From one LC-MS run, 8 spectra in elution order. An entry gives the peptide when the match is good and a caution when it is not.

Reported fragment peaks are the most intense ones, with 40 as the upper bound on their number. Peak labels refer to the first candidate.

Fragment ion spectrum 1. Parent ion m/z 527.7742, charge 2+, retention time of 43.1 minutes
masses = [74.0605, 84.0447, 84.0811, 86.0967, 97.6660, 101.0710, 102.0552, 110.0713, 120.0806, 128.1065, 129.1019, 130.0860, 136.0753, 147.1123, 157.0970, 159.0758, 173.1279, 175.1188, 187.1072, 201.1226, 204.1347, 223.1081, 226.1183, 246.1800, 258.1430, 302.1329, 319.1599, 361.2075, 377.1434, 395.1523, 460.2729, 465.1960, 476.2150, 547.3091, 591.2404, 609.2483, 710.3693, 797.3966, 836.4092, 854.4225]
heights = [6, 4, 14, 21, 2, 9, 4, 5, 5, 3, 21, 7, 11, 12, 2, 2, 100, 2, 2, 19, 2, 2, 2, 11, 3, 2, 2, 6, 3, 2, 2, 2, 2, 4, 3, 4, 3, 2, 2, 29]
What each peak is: [(147.1123, "y1"), (246.1800, "y2"), (361.2075, "y3"), (460.2729, "y4"), (547.3091, "y5"), (710.3693, "y6"), (797.3966, "y7"), (854.4225, "y8"), (201.1226, "b2"), (258.1430, "b3"), (129.1019, "y1-H2O"), (130.0860, "y1-NH3"), (836.4092, "y8-H2O"), (74.0605, "a1"), (173.1279, "a2"), (157.0970, "internal-VG"), (187.1072, "internal-SV"), (302.1329, "internal-SVN(deam)"), (395.1523, "internal-GSYS"), (465.1960, "internal-YSVN(deam)"), (84.0811, "Imm-K-NH3"), (136.0753, "Imm-Y")]
Plausible peptides:
* TVGSYSVN(deam)VK (confidence 99%)
Intensity explained: 77%; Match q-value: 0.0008

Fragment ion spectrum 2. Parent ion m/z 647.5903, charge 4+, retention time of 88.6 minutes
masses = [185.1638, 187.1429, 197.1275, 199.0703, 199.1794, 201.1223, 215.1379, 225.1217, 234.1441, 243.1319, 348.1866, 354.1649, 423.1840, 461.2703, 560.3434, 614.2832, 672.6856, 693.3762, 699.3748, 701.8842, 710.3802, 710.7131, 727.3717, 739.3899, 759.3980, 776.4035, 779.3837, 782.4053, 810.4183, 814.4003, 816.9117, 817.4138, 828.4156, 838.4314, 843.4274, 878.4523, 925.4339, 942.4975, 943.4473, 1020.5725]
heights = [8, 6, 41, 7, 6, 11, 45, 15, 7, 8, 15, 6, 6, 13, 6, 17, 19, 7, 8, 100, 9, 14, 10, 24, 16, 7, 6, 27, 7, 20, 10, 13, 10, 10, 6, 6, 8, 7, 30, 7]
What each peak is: [(234.1441, "y2"), (348.1866, "y4"), (461.2703, "y5"), (560.3434, "y6"), (1020.5725, "y10"), (701.8842, "y13²⁺"), (759.3980, "y14²⁺"), (816.9117, "y15²⁺"), (672.6856, "y19³⁺"), (710.3802, "y20³⁺"), (739.3899, "y21³⁺"), (782.4053, "y22³⁺"), (243.1319, "b2"), (693.3762, "y13-NH3²⁺"), (225.1217, "b2-H2O"), (354.1649, "b3-H2O"), (838.4314, "b8-H2O"), (215.1379, "a2"), (201.1223, "internal-SL"), (710.7131, "y20³⁺ isotope"), (817.4138, "y15²⁺ isotope")]
Plausible peptides:
* EIESLGRAVN(deam)DPERPYTVVLGGSK (confidence 98%)
Intensity explained: 64%; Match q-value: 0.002

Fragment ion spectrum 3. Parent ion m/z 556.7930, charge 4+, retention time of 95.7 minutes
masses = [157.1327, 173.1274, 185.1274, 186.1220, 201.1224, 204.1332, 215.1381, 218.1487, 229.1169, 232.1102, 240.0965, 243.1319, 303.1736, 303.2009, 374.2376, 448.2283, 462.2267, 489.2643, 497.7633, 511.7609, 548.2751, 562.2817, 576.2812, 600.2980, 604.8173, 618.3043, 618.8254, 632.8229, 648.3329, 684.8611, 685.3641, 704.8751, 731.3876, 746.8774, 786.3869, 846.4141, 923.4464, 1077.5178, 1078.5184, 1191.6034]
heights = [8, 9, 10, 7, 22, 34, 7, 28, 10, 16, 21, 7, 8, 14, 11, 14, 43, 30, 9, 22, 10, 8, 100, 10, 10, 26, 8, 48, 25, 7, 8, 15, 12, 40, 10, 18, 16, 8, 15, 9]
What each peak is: [(204.1332, "y2"), (303.2009, "y3"), (374.2376, "y4"), (489.2643, "y5"), (618.3043, "y6"), (731.3876, "y7"), (846.4141, "y8"), (786.3869, "b7"), (923.4464, "b8"), (462.2267, "b8²⁺"), (511.7609, "b9²⁺"), (576.2812, "b10²⁺"), (632.8229, "b11²⁺"), (746.8774, "b13²⁺"), (186.1220, "y2-H2O"), (600.2980, "y6-H2O"), (232.1102, "a2"), (157.1327, "internal-AL-CO"), (185.1274, "internal-AL"), (201.1224, "internal-VE-CO"), (215.1381, "internal-EL-CO"), (229.1169, "internal-VE"), (243.1319, "internal-EL")]
Plausible peptides:
* C(cam)VALRGEHVELIDLEDAVGK isolated at M+1 (confidence 99%)
Intensity explained: 71%; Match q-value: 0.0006

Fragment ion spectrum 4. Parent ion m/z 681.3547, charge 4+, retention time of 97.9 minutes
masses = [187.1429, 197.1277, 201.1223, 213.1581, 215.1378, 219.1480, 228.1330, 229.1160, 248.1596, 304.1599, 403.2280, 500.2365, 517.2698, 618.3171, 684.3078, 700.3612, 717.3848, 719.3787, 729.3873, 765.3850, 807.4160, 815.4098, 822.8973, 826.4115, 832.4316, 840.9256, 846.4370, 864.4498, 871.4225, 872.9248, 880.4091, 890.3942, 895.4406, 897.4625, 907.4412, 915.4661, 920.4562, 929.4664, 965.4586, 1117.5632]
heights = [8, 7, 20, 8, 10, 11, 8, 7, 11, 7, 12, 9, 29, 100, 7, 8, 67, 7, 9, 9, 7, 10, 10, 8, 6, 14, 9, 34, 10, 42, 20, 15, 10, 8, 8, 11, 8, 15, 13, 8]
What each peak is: [(304.1599, "y2"), (403.2280, "y3"), (517.2698, "y4"), (618.3171, "y5"), (717.3848, "y6"), (864.4498, "y7"), (890.3942, "b8"), (1117.5632, "b10"), (729.3873, "b13²⁺"), (815.4098, "b15²⁺"), (872.9248, "b16²⁺"), (929.4664, "b17²⁺"), (700.3612, "y6-NH3"), (846.4370, "y7-H2O"), (920.4562, "b17-H2O²⁺"), (201.1223, "internal-VT"), (213.1581, "internal-LV"), (228.1330, "internal-VQ"), (229.1160, "internal-DL")]
Plausible peptides:
* AM(ox)TERLGDKVQLVGDDLFVTNVER isolated at M+1 (confidence 90%)
Intensity explained: 67%; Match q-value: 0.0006

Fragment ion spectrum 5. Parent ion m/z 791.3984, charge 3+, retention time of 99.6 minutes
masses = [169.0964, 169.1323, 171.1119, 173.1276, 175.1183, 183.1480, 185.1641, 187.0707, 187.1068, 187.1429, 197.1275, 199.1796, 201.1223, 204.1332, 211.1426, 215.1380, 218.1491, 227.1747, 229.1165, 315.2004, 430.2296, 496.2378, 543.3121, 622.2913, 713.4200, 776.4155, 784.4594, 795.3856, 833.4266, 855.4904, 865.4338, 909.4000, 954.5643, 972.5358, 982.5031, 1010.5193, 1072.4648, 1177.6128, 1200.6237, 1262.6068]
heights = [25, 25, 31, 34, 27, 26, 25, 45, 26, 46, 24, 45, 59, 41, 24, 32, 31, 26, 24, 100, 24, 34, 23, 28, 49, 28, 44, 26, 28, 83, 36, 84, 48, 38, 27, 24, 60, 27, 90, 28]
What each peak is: [(218.1491, "y2"), (315.2004, "y3"), (430.2296, "y4"), (543.3121, "y5"), (713.4200, "y7"), (784.4594, "y8"), (855.4904, "y9"), (954.5643, "y10"), (1200.6237, "y12"), (622.2913, "b7"), (909.4000, "b10"), (1072.4648, "b11"), (201.1223, "y2-NH3"), (169.0964, "internal-PA"), (171.1119, "internal-GL"), (187.0707, "internal-DA"), (199.1796, "internal-II-CO"), (227.1747, "internal-II"), (229.1165, "internal-LD")]
Plausible peptides:
* GHGLDAATGEYVDMVAAGIIDPAK isolated at M+1 (confidence 90%)
Intensity explained: 60%; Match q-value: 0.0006

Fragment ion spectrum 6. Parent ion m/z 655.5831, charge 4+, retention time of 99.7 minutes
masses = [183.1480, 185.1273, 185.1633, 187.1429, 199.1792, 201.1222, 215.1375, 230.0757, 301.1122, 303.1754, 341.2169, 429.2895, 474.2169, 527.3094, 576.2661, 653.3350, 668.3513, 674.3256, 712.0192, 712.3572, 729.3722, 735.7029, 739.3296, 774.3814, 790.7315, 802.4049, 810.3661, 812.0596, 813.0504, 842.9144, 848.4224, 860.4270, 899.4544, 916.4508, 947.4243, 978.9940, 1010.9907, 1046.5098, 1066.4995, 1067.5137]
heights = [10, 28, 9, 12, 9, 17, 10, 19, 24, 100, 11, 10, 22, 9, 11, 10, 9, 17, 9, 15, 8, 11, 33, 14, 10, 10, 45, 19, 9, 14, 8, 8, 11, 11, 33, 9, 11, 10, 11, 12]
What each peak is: [(303.1754, "y2"), (576.2661, "y5"), (739.3296, "y6"), (810.3661, "y7"), (947.4243, "y8"), (474.2169, "y8²⁺"), (1010.9907, "y18²⁺"), (674.3256, "y18³⁺"), (712.0192, "y19³⁺"), (735.7029, "y20³⁺"), (812.0596, "y22³⁺"), (185.1273, "b2"), (978.9940, "y18-CH4SO²⁺"), (201.1222, "internal-TV"), (230.0757, "internal-ND"), (301.1122, "internal-NDA"), (712.3572, "y19³⁺ isotope")]
Plausible peptides:
* ALNDALGIERGLM(ox)TTVHAYTGDQR isolated at M+1 (confidence 90%)
Intensity explained: 64%; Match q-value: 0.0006

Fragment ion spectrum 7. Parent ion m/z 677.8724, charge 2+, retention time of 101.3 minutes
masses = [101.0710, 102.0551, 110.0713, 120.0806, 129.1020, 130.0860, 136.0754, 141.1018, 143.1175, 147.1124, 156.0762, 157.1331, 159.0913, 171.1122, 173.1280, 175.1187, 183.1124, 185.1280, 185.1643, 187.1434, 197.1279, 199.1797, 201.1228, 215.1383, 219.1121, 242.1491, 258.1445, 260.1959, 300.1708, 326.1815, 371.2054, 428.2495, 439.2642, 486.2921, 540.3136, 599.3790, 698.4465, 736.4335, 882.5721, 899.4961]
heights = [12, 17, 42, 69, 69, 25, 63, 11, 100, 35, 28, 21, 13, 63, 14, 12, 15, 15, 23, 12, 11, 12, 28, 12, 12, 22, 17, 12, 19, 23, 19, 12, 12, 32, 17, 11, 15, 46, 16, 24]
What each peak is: [(156.0762, "y1"), (326.1815, "y3"), (439.2642, "y4"), (540.3136, "y5"), (736.4335, "y7"), (899.4961, "y8"), (171.1122, "b2"), (143.1175, "a2"), (173.1280, "internal-VT-CO"), (183.1124, "internal-VT-H2O"), (187.1434, "internal-TI-CO"), (197.1279, "internal-PV"), (201.1228, "internal-VT"), (215.1383, "internal-TI"), (110.0713, "Imm-H"), (136.0754, "Imm-Y")]
Plausible peptides:
* AVGDLYPVTIGLH (confidence 99%)
Intensity explained: 49%; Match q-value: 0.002; Cleavage: one end was not made by the enzyme

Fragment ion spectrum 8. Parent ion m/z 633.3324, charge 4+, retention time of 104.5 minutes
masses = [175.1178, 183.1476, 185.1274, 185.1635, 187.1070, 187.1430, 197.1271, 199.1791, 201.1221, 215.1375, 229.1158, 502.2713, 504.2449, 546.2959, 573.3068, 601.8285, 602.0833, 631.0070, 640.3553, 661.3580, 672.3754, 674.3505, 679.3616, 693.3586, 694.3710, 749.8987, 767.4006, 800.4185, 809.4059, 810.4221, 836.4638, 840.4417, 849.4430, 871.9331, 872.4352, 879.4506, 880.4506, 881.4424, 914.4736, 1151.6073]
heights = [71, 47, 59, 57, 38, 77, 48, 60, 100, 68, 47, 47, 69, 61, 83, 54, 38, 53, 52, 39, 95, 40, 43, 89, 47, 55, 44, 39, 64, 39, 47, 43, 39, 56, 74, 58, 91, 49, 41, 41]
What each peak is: [(504.2449, "y4"), (674.3505, "y6"), (881.4424, "y16²⁺"), (201.1221, "b3²⁺"), (693.3586, "b12²⁺"), (749.8987, "b13²⁺"), (871.9331, "b15²⁺"), (849.4430, "y16-CH4SO²⁺"), (872.4352, "y16-H2O²⁺"), (879.4506, "b7-NH3"), (880.4506, "b7-NH3 isotope")]
Plausible peptides:
* IMRNRPQGTM(ox)ALLEDIAVPMEK isolated at M+1 (confidence 60%)
* IM(ox)RNRPQGTMALLEDIAVPMEK isolated at M+1 (confidence 25%)
Positional isomers that this scan does not fully resolve.

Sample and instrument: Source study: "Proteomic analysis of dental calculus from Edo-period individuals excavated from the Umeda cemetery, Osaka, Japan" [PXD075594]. Calculus (<10 mg) decalcified with EDTA (Tryps-IN protocol); EDTA supernatant and washed pellet fractions digested with trypsin and Lys-C, C18 StageTip cleanup; LC-MS/MS on Orbitrap Q Exactive Plus. Recorded for this sample: organism: Homo sapiens; material: dental calculus (archaeological). Digestion of the proteins employed trypsin. Fragment spectra were generated by HCD and measured on Q Exactive Plus.